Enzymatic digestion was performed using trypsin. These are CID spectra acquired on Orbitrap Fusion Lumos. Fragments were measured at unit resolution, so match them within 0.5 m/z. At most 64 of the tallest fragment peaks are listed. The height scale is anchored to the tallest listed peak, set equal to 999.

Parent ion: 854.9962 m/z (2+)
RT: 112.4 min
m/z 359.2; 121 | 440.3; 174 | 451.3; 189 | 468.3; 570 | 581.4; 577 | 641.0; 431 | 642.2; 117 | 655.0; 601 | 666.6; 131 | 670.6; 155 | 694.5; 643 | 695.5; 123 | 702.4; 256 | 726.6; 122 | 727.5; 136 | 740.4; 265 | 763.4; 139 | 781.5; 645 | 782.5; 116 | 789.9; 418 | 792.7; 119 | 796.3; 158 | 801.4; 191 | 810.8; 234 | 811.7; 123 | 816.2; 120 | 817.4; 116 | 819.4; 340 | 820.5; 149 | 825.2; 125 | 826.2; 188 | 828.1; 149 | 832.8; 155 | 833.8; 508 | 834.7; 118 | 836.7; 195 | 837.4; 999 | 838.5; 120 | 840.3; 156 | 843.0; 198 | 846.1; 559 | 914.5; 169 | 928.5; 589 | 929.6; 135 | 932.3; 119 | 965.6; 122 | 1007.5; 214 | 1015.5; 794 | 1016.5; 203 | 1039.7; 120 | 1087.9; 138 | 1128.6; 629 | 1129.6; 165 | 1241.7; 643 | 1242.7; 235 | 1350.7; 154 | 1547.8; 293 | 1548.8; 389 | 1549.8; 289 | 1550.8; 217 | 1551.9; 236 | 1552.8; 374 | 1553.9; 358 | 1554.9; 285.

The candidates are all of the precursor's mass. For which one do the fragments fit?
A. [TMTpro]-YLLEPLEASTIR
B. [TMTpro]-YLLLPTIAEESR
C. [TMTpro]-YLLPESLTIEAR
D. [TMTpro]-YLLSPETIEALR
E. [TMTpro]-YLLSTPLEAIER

D fits best. The b and y ion matches total 7 for A, 7 for B, 9 for C, 12 for D and 8 for E.

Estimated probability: 0.99
Interpreted peaks:
y3: 359.2
a1: 440.3
b1: 468.3
b2: 581.4
a3: 666.6
b3: 694.5
b3 13C: 695.5
y6: 702.4
b4: 781.5
b4 13C: 782.5
precursor-H2O 2+: 846.1
y8: 928.5
y8 13C: 929.6
b6: 1007.5
y9: 1015.5
y9 13C: 1016.5
y10: 1128.6
y10 13C: 1129.6
y11: 1241.7
y11 13C: 1242.7
b9: 1350.7